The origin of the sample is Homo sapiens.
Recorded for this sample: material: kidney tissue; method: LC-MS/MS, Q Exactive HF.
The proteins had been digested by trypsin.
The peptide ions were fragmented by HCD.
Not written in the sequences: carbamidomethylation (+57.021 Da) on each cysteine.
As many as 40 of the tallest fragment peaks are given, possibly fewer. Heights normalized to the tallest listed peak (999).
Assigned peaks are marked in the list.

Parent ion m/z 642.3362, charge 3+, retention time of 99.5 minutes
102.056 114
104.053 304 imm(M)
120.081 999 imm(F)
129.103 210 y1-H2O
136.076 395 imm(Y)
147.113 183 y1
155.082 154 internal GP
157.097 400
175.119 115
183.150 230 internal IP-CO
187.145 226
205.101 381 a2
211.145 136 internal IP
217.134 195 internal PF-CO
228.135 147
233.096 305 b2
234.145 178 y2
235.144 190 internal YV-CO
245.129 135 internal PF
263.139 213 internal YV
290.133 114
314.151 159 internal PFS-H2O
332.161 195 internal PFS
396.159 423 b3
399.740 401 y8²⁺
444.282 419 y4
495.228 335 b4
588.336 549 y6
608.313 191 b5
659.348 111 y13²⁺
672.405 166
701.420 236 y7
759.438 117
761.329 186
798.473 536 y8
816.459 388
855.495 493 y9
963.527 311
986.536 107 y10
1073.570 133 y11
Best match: TMYVIPFSMGPLGSPLSK
Probability: 0.99
Mods: none
Theoretical neutral mass: 1923.9838 Da
Error: +1.5 ppm
Matched intensity: 79%
Cleavages seen: 13 of 17
Residues whose order the peaks leave open: T1-M2, P6-F7, G13-S14, P15-L16